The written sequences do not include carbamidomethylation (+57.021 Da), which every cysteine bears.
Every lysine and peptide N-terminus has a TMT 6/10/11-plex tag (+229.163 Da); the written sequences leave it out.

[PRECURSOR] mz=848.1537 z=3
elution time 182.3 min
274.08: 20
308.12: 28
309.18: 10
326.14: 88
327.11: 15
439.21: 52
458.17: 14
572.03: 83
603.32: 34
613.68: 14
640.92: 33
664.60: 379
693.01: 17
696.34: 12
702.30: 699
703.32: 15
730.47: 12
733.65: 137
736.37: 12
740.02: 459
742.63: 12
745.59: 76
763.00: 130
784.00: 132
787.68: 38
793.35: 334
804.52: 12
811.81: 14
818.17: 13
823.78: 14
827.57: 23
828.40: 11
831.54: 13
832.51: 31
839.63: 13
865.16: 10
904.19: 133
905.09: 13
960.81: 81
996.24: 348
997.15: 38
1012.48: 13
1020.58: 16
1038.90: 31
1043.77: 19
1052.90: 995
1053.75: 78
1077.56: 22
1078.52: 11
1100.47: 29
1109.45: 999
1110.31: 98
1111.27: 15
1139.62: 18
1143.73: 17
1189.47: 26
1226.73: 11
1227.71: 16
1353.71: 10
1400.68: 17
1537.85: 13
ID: TKPKPPEPEDLAIICF, 99%
Molecular formula: C109[13C]12H195N22[15N]3O31S
Calculated monoisotopic mass: 2541.4485 Da
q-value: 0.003
Species: Rattus norvegicus
Precursor neutral mass: 2541.439 Da
Termini: one end was not made by the enzyme
Identified fragments: 308.12 is y2-H2O+ | 326.14 is y2+ | 439.21 is y3+ | 572.03 is b4++ | 603.32 is b10+++ | 640.92 is b11+++ | 664.60 is b12+++ | 702.30 is b13+++ | 733.65 is b7++ | 740.02 is b14+++ | 793.35 is b15+++ | 904.19 is b10++ | 960.81 is b11++ | 996.24 is b12++ | 1052.90 is b13++ | 1077.56 is y9+ | 1078.52 is y9+ isotope | 1109.45 is b14++ | 1189.47 is b15++

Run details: The biological material was derived from Rattus norvegicus. Liver homogenised, or plasma depleted of six abundant proteins; SDS denaturation, TCEP/iodoacetamide, acetone precipitation, trypsin/LysC digest, TMT labelling, high-pH reversed-phase fractionation into 8 fractions; nanoLC C18 75 cm, Orbitrap Fusion Lumos SPS-MS3. The sample: strain: Han Wistar (RjHan:WI); time: 12 weeks on diet; diet: CDAA and CSAA animals mixed in one TMT plex. The proteins underwent trypsin digestion. Setup: Orbitrap Fusion Lumos, CID. Fragment m/z values are accurate only to about 0.5.